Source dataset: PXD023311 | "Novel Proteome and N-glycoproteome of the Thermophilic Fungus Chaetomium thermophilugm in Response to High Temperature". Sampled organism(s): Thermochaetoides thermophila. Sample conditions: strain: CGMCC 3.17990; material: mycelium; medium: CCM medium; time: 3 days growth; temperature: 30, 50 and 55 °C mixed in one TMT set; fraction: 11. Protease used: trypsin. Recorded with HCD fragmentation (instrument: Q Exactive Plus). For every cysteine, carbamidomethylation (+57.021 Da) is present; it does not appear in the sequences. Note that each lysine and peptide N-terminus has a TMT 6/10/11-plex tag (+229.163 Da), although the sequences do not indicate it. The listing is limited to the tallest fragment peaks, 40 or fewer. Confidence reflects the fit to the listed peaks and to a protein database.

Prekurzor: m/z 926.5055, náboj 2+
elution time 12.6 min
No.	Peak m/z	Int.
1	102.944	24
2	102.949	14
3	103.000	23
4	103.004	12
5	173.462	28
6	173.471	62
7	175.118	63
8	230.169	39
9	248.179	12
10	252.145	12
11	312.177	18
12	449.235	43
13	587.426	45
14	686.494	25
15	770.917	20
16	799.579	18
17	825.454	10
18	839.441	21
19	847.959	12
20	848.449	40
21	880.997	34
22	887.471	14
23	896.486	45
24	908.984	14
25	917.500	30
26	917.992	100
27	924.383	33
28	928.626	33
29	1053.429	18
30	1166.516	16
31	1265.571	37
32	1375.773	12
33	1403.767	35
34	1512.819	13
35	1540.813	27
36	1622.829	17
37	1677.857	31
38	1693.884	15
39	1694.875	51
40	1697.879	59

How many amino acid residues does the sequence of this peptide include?
10 residues.

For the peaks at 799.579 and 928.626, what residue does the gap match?
The observed gap, 129.047, agrees with the residue mass of glutamate (E), 129.043.

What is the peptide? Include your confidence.
KVIEWCEHHR, almost certain, 99%

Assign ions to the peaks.
175.118 y1, 230.169 cleaved tag, 312.177 y2, 449.235 y3, 587.426 b1, 686.494 b2, 770.917 b8++, 799.579 b3, 839.441 b9++, 917.500 prec-H2O++, 917.992 prec-NH3++, 924.383 y6, 928.626 b4, 1053.429 y7, 1166.516 y8, 1265.571 y9, 1375.773 a7, 1403.767 b7, 1540.813 b8

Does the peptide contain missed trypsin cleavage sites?
n = 1; after K1.

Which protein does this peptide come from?
E3 ubiquitin ligase complex SCF subunit (CTHT_0027110, G0S6W5, Chaetomium thermophilum), residues 61 to 70.